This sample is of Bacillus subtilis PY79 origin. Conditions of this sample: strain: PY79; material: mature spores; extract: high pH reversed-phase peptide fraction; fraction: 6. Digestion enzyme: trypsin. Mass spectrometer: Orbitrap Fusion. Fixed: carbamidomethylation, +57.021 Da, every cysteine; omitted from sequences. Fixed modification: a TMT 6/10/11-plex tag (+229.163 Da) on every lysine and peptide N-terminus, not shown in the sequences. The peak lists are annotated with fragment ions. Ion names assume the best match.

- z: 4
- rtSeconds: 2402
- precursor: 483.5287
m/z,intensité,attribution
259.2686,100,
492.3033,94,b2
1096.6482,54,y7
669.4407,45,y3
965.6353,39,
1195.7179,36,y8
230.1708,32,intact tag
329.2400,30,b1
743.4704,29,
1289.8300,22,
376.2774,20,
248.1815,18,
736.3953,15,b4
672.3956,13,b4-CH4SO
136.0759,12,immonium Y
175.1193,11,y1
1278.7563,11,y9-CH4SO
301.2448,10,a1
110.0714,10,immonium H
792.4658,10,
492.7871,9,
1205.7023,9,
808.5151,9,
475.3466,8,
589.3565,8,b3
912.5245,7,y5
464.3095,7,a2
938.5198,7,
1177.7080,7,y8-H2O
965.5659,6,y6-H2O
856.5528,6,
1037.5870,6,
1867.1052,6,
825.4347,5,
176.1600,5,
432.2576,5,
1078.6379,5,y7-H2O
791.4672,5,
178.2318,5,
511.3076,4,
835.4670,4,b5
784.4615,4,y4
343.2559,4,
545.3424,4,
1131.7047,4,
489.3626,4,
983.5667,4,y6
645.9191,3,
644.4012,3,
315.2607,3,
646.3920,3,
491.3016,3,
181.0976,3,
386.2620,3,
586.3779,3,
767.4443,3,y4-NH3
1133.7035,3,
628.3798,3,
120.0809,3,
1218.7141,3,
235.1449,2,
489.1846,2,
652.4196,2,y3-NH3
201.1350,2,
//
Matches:
1. VYPM[Oxidation]VIAQDHKR - 99%
Modified residues: oxidation on M4; Cleavages seen: 10 of 11; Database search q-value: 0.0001; Protein's organism: Bacillus subtilis; Neutral mass: 1930.086 Da; Residues whose order the peaks leave open: H10-K11